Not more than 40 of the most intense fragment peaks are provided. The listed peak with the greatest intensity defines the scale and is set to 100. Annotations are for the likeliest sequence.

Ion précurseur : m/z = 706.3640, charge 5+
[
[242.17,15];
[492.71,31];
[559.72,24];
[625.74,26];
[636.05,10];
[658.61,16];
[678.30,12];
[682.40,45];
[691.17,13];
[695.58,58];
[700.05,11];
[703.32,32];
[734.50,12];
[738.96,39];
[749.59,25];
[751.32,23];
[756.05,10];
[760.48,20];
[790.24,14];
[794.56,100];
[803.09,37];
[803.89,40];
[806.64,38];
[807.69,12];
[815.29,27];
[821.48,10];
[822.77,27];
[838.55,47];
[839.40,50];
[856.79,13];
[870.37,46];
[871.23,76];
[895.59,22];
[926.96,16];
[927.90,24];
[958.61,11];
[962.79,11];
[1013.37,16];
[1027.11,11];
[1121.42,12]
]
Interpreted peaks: 806.64 is b15^2 | 492.71 is y4 or b5 | 625.74 is y10^2 | 734.50 is y6 | 1027.11 is b19^2 | 962.79 is b18^2
Best match: AAVIHGSDLREMSEDQLAEIIKYHSEIVFAR (firm)
Molecular formula: C155H247N43O49S | Theoretical neutral mass: 3526.7879 Da | Error: -1.2 ppm | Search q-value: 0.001 | Source protein: Sodium/potassium-transporting ATPase subunit alpha (eat-6, Q27461) | Location: 635-665 | Protein's organism: Caenorhabditis elegans | Stretches of unproven order: A1-D15, Q16-A18, K22-S25, E26-R31

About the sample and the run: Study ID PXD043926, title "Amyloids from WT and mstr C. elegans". The sample was prepared from Caenorhabditis elegans. The sample: strain: N2; genotype: wild type; material: whole worms; time: young adult; extract: amyloid enrichment (water-recovered, NaCl-precipitated insoluble fraction). Peptides were generated by digestion with trypsin. Tandem mass spectra were obtained on Orbitrap Fusion Lumos by means of HCD fragmentation. Fragment tolerance: 0.5 m/z.